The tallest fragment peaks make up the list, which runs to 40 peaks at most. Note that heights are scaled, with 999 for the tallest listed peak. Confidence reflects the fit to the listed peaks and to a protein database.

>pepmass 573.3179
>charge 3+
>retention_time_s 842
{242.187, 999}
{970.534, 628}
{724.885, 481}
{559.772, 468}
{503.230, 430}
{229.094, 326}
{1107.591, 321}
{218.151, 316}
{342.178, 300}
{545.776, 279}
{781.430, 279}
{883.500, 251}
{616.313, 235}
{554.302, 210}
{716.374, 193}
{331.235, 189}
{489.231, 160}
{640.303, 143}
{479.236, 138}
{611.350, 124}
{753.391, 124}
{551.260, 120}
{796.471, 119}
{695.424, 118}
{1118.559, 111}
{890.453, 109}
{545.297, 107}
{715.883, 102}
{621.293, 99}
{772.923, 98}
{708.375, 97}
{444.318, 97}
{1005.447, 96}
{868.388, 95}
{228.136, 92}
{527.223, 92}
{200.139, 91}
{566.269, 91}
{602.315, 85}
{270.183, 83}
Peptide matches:
* (cam)-VINNLHSSTGGHLIAK	0.85
PTMs: carbamidomethylation on the N-terminus; Calculated mass: 1716.9271 Da; Precursor mass error: +2.8 ppm; Share of listed intensity explained: 67%; Cleavages seen: 10 of 15; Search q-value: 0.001; Species: Galleria mellonella; Measured neutral mass: 1716.932 Da
Identified fragments: 242.187 [a2]; 970.534 [y10]; 724.885 [y14(2+)]; 229.094 [internal NN]; 1107.591 [y11]; 218.151 [y2]; 342.178 [internal INN]; 781.430 [y15(2+)]; 883.500 [y9]; 554.302 [y11(2+)]; 716.374 [y14-17(2+)]; 331.235 [y3]; 479.236 [internal NNLH]; 611.350 [b5]; 796.471 [y8]; 695.424 [y7]; 545.297 [y11-18(2+)]; 715.883 [y14-18(2+)]; 772.923 [y15-17(2+)]; 444.318 [y4]; 228.136 [internal IN]; 200.139 [y2-18]; 270.183 [b2]

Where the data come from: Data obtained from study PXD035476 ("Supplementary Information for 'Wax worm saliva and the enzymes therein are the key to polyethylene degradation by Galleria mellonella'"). Species: Galleria mellonella. Recorded for this sample: material: saliva; time: larva; medium: beeswax. Digest: trypsin. Tandem mass spectra were obtained on Q Exactive HF.